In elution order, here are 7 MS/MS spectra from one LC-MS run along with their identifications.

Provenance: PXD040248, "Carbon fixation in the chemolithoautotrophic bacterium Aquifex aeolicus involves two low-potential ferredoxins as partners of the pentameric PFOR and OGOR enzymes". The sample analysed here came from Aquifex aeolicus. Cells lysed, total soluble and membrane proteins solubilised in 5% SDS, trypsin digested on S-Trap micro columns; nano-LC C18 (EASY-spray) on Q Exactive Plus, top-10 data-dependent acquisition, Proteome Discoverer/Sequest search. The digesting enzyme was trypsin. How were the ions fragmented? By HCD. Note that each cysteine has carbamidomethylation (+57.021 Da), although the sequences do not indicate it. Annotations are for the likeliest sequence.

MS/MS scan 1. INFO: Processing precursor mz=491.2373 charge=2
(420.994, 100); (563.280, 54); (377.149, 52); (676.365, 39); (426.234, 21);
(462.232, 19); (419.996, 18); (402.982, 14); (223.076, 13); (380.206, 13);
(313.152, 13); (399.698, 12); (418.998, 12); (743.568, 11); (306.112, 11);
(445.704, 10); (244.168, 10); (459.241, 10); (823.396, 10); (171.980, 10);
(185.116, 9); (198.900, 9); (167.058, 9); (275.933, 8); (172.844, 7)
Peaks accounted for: 563.280 [y(5)], 676.365 [y(6)], 462.232 [y(4)], 306.112 [b(3)], 459.241 [precursor-CH4SO^2], 823.396 [y(7)]
Hits:
1. ASM[Oxidation]LTASER	99%
Intensity explained: 29%; Bonds covered: 4 of 8; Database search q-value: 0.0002

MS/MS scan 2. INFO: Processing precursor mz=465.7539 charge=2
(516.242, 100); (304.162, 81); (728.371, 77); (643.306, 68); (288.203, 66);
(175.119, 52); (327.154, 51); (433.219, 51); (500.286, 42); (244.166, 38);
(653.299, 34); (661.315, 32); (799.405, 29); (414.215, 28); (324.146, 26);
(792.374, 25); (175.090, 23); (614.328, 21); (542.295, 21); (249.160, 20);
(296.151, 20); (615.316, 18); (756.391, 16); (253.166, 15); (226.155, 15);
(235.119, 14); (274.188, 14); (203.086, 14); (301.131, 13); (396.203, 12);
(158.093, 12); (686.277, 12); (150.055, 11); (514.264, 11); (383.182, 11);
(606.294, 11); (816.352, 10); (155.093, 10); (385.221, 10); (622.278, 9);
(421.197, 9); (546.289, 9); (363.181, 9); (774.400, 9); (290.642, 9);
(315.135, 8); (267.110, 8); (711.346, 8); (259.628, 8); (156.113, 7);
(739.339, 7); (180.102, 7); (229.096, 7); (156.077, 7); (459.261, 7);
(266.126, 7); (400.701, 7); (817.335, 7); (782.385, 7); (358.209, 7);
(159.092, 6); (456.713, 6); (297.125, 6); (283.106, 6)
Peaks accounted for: 643.306 [b(5)], 288.203 [y(2)], 175.119 [y(1)], 661.315 [y(5)], 799.405 [y(6)-H2O], 756.391 [b(6)], 253.166 [b(2)-NH3], 158.093 [y(1)-NH3], 514.264 [b(4)], 385.221 [b(3)], 546.289 [y(4)], 400.701 [y(6)-NH3^2]
Hits:
1. IRDEELR	99%
Intensity explained: 25%; Bonds covered: 5 of 6; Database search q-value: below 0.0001
Another precursor seems to contribute: HWM[Oxidation]TNPK, 2+, precursor 465.22. Ions: 244.166 [y(2)], 324.146 [b(2)], 358.209 [y(3)], 459.261 [y(4)], 606.294 [y(5)], 686.277 [b(5)], 792.374 [y(6)]

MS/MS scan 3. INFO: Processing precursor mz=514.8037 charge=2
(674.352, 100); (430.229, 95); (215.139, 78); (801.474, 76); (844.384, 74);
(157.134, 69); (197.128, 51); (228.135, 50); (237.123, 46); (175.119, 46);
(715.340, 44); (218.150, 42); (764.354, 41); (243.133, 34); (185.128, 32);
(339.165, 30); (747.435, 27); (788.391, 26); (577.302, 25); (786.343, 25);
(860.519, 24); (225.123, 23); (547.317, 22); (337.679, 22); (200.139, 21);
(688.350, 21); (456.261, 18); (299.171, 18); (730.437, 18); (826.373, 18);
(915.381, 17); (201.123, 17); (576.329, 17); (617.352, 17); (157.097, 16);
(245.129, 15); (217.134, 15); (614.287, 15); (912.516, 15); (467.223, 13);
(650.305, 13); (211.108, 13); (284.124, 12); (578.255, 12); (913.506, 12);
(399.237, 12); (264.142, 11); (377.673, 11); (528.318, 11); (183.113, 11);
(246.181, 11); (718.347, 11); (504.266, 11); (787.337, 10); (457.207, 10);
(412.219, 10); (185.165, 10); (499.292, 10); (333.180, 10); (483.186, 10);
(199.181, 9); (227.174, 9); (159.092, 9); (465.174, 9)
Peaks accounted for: 801.474 [y(7)], 228.135 [b(2)], 200.139 [a(2)], 456.261 [y(8)-H2O^2], 299.171 [b(3)], 730.437 [y(6)], 617.352 [y(5)], 912.516 [y(8)-NH3], 211.108 [b(2)-NH3], 246.181 [y(2)], 504.266 [y(4)]
Hits:
1. VQALLEEVK	99%
Intensity explained: 16%; Bonds covered: 5 of 8; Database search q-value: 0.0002

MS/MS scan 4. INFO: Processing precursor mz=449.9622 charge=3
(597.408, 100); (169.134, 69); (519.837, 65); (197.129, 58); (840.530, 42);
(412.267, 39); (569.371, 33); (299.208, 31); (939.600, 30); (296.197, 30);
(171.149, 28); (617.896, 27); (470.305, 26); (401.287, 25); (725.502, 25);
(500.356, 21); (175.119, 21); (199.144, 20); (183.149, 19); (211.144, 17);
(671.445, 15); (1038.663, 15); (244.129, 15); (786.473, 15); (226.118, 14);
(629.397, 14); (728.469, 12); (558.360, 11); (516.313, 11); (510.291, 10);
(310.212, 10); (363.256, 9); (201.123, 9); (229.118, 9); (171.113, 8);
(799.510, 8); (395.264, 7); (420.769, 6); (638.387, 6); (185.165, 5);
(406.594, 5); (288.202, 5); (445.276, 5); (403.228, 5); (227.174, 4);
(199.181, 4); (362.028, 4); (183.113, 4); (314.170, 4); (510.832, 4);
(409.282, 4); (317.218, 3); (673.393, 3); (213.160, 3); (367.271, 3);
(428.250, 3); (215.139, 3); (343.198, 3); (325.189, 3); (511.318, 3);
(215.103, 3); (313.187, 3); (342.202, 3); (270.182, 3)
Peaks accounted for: 597.408 [y(5)], 169.134 [int. PV-CO], 519.837 [y(9)^2], 197.129 [int. PV], 840.530 [y(7)], 412.267 [y(11)^3], 569.371 [y(10)^2], 299.208 [y(5)^2], 939.600 [y(8)], 296.197 [int. PVV], 171.149 [int. VV-CO], 617.896 [y(11)^2], 470.305 [y(8)^2], 401.287 [y(3)], 725.502 [y(6)], 500.356 [y(4)], 175.119 [y(1)], 199.144 [int. VV], 183.149 [a(2)], 211.144 [b(2)], 1038.663 [y(9)], 244.129 [int. DK], 510.291 [int. PVVVD], 310.212 [b(3)], 363.256 [y(6)^2], 395.264 [int. PVVV], 420.769 [y(7)^2], 638.387 [int. PVVVDK], 185.165 [int. VL-CO], 288.202 [y(2)], 227.174 [int. LI], 199.181 [int. LI-CO], 314.170 [int. VVD], 510.832 [y(9)-H2O^2], 409.282 [b(4)], 213.160 [int. VL], 343.198 [int. VDK], 215.103 [int. VD]
Hits:
1. LPVVVDKPVLIR	99%
Intensity explained: 83%; Bonds covered: 11 of 11; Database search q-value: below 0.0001

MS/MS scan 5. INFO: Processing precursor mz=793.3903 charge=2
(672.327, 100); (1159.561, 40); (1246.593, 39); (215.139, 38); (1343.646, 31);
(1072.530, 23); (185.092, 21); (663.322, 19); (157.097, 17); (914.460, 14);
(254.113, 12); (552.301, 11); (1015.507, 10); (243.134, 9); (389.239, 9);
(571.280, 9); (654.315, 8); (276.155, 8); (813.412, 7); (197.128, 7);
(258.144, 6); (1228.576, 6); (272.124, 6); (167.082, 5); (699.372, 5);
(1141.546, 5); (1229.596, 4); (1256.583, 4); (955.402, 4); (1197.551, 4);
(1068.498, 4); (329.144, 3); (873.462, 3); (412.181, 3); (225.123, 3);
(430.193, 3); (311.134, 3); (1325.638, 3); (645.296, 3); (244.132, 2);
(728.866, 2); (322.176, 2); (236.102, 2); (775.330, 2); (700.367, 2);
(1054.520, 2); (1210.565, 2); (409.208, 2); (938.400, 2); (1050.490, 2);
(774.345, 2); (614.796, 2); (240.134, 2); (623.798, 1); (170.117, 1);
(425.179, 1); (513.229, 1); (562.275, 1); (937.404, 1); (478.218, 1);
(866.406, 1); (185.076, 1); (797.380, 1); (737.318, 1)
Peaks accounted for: 1159.561 [y(10)], 1246.593 [y(11)], 215.139 [a(2)], 1343.646 [y(12)], 1072.530 [y(9)], 185.092 [int. PS], 663.322 [y(12)-H2O^2], 157.097 [int. PS-CO], 914.460 [y(7)], 254.113 [int. PSS-H2O], 552.301 [y(4)], 1015.507 [y(8)], 243.134 [b(2)], 389.239 [y(3)], 654.315 [b(7)-H2O], 276.155 [y(2)], 813.412 [y(6)], 258.144 [y(2)-H2O], 1228.576 [y(11)-H2O], 272.124 [int. PSS], 167.082 [int. PS-H2O], 699.372 [y(5)], 1141.546 [y(10)-H2O], 1197.551 [b(11)], 329.144 [int. PSSG], 225.123 [b(2)-H2O], 430.193 [int. PSSGT], 1325.638 [y(12)-H2O], 728.866 [y(13)^2], 322.176 [b(3)-H2O], 1054.520 [y(9)-H2O], 409.208 [b(4)-H2O], 614.796 [y(11)-H2O^2], 623.798 [y(11)^2], 425.179 [int. NFY]
Hits:
1. ELPSSGTTNFYLEK	99%
Intensity explained: 69%; Bonds covered: 12 of 13; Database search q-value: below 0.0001

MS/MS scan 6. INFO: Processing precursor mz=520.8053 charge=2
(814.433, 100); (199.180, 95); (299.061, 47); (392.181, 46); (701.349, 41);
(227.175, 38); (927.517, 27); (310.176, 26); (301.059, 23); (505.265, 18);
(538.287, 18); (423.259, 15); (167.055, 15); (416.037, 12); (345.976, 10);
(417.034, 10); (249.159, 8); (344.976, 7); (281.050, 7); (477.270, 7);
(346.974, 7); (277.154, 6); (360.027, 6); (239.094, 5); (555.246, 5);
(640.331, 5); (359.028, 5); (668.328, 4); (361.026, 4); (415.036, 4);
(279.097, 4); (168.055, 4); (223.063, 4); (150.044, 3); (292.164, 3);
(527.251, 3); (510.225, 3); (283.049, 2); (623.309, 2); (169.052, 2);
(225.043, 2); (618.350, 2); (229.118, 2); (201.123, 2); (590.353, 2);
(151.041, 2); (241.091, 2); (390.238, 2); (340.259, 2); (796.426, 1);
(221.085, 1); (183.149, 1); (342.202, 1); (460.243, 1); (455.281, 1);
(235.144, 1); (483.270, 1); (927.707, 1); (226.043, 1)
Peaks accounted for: 814.433 [y(6)], 199.180 [a(2)], 392.181 [int. LYD], 701.349 [y(5)], 227.175 [b(2)], 927.517 [y(7)], 310.176 [y(2)], 505.265 [int. LLYD], 538.287 [y(4)], 423.259 [y(3)], 249.159 [int. LY-CO], 277.154 [int. LY], 555.246 [int. YDLY], 279.097 [int. YD], 292.164 [y(2)-H2O], 618.350 [b(5)], 229.118 [int. DL], 201.123 [int. DL-CO], 590.353 [a(5)], 390.238 [int. LLY], 340.259 [b(3)], 796.426 [y(6)-H2O]
Hits:
1. LLLYDLYK	99%
Intensity explained: 68%; Bonds covered: 6 of 7; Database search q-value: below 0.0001

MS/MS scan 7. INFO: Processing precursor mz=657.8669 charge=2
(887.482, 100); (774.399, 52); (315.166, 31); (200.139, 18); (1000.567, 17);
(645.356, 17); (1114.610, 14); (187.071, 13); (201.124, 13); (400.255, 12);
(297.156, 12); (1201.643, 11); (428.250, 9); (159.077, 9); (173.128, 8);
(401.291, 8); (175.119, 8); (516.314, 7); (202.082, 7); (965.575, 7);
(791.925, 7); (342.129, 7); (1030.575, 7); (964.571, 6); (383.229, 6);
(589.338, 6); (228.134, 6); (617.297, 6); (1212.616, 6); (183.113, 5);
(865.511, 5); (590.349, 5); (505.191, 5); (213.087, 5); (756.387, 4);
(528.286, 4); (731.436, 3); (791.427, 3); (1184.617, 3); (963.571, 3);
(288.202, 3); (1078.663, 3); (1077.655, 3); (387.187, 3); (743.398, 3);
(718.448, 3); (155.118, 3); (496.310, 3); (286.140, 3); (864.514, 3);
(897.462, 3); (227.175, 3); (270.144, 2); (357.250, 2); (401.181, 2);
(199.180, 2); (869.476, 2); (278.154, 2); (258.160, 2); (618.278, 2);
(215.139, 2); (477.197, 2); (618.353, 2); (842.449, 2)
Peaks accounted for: 887.482 [y(7)], 774.399 [y(6)], 315.166 [b(3)], 200.139 [int. NI-CO], 1000.567 [y(8)], 645.356 [y(5)], 1114.610 [y(9)], 201.124 [b(2)], 400.255 [a(4)], 297.156 [b(3)-H2O], 1201.643 [y(10)], 428.250 [b(4)], 173.128 [a(2)], 401.291 [y(3)], 175.119 [y(1)], 516.314 [y(4)], 202.082 [int. SN], 228.134 [int. NI], 183.113 [b(2)-H2O], 756.387 [y(6)-H2O], 1184.617 [y(10)-NH3], 288.202 [y(2)], 227.175 [int. IL], 199.180 [int. IL-CO], 869.476 [y(7)-H2O]
Hits:
1. LSNILEEDILR	99%
Intensity explained: 69%; Bonds covered: 10 of 10; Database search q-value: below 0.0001
Another precursor seems to contribute: GEVTPDEYIVFKPTLMK, 3+, precursor 656.35. Ions: 187.071 [b(2)], 278.154 [y(2)], 286.140 [b(3)], 387.187 [b(4)], 589.338 [y(5)], 963.571 [y(8)]